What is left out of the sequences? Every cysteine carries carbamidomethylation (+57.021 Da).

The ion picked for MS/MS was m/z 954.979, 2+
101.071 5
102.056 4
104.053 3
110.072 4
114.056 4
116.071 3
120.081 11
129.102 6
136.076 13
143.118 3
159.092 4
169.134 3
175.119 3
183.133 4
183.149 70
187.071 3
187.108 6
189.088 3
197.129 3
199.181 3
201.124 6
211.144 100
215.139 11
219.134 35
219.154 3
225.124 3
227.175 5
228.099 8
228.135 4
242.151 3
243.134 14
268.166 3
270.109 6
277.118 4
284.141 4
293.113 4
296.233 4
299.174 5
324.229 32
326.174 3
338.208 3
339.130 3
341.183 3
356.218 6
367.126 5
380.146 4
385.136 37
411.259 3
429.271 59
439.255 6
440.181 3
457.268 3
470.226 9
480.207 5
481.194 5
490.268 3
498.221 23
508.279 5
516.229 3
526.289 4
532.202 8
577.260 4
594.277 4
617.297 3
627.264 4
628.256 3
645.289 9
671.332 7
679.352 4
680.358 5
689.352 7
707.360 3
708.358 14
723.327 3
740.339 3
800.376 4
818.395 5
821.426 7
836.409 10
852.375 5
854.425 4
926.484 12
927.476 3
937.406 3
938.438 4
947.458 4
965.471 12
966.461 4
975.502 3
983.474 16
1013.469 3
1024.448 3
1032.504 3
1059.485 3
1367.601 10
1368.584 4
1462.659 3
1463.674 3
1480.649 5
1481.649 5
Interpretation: ELLTSYEFPGDDIPIIS
Confidence in the match: very strong
Not ruled out: none
Mods: none; Theoretical neutral mass: 1907.9404 Da; Bonds covered: 9 of 16; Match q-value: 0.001; Measured neutral mass: 1907.943 Da; Cleavage: one end was not made by the enzyme; Residues whose order the peaks leave open: E1-L2, S5-Y6, P9-D12, P14-I15, I16-S17
Ion assignments: 102.056 [a1]; 120.081 [imm F]; 136.076 [imm Y]; 201.124 [y2-H2O]; 215.139 [a2]; 219.134 [y2]; 225.124 [b2-H2O]; 243.134 [b2]; 270.109 [internal PGD]; 324.229 [internal IPI]; 326.174 [internal DIP]; 338.208 [b3-H2O]; 356.218 [b3]; 380.146 [internal SYE]; 385.136 [internal PGDD]; 411.259 [y4-H2O]; 429.271 [y4]; 439.255 [b4-H2O]; 440.181 [internal YEF]; 457.268 [b4]; 481.194 [internal TSYE]; 498.221 [internal PGDDI]; 526.289 [b5-H2O]; 689.352 [b6-H2O]; 707.360 [b6]; 818.395 [b7-H2O]; 836.409 [b7]; 926.484 [y9]; 965.471 [b8-H2O]; 983.474 [b8]; 1367.601 [b12]

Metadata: Taxonomy: Marchantia polymorpha. The proteins underwent trypsin digestion. Instrument used: Q Exactive. Fragmentation used: HCD.